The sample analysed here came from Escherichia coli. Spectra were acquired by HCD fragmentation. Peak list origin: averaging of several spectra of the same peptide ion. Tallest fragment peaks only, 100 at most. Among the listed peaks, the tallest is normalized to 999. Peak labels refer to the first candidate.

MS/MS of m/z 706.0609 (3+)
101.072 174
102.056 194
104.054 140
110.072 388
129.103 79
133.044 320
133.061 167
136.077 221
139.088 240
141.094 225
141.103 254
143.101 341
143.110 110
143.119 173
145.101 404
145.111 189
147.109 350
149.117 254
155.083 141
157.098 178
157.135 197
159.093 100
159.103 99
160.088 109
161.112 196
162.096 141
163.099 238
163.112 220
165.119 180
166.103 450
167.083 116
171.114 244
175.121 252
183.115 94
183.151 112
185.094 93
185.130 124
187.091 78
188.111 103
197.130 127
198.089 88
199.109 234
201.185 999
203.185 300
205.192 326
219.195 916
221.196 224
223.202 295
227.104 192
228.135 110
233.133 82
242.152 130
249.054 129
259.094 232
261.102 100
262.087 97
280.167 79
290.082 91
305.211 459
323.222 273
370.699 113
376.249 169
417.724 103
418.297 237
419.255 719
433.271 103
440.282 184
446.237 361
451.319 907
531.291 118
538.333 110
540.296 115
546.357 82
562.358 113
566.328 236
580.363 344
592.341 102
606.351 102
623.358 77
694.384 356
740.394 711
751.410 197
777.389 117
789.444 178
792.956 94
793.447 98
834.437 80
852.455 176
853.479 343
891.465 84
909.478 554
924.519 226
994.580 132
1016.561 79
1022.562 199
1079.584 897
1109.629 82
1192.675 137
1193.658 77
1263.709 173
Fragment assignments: 451.319 is y1; 580.363 is y2; 740.394 is y3; 370.699 is y3++; 853.479 is y4; 924.519 is y5; 419.255 is b1; 566.328 is b2; 694.384 is b3; 751.410 is b4; 852.455 is b5; 909.478 is b6; 1022.562 is b7; 1079.584 is b8; 1192.675 is b9; 1263.709 is b10; 562.358 is y2-H2O; 834.437 is b5-H2O; 891.465 is b6-H2O; 538.333 is a2; 994.580 is a7; 228.135 is internal GLG; 242.152 is internal GLA; 101.072 is imm Q; 102.056 is imm E; 133.044 is imm C(cam); 305.211 is cleaved tag
Candidate peptides:
#1 (+304.21)-NFQGTGLGLAIC(+57.02)EK(+304.21), 0.99
PTMs: an iTRAQ 8-plex tag on the N-terminus, carbamidomethylation on C12 and an iTRAQ 8-plex tag on K14
Matched intensity: 36%
Cleavages seen: 13 of 13
Protein: Sensor histidine kinase RcsC (rcsC, P0DMC5)
Position in protein: 650-663
Protein's organism: Escherichia coli
Residues the ladder does not order: none